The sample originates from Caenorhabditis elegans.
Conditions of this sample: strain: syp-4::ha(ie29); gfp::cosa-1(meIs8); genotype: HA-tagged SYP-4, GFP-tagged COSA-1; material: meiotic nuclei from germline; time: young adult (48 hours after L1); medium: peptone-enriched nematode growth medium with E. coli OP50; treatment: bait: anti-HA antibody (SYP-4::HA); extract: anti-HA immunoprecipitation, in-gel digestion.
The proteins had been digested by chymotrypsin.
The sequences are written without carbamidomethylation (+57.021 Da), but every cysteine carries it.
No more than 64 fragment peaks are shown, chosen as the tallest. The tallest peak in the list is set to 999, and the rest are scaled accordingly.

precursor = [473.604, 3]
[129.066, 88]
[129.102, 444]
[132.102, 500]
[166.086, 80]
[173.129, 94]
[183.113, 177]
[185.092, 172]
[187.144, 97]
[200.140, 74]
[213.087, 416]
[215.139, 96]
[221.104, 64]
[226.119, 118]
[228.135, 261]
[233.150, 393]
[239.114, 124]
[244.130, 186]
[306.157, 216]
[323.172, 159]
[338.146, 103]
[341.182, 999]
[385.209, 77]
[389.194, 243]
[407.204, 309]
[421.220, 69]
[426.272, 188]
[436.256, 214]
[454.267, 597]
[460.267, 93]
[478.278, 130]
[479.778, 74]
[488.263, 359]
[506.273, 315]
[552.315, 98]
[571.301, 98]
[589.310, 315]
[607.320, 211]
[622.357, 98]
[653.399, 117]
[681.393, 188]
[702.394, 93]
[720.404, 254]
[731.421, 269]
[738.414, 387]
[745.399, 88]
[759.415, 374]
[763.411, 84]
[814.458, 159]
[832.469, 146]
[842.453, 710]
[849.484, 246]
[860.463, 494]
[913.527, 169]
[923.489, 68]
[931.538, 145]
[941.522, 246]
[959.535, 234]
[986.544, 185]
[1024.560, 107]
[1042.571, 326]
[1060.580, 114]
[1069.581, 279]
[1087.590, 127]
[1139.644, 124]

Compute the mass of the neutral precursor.
1417.790 Da, calculated as (m/z − 1.00728) × 3.

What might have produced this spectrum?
{"AGVPDKIPAHTVTL": 0.99}

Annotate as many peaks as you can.
129.066,b2
132.102,y1
200.140,a3
215.139,y2-H2O
228.135,b3
233.150,y2
306.157,int(PAH)
341.182,int(PDK)
407.204,int(PAHT)
454.267,int(PDKI)
506.273,int(PAHTV)
552.315,y5-H2O
607.320,int(PAHTVT)
622.357,int(PDKIPA)
653.399,a7
681.393,b7
720.404,y7-H2O
738.414,y7
849.484,b9
986.544,b10
1069.581,b11-H2O
1087.590,b11

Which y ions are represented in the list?
y1, y2 and y7.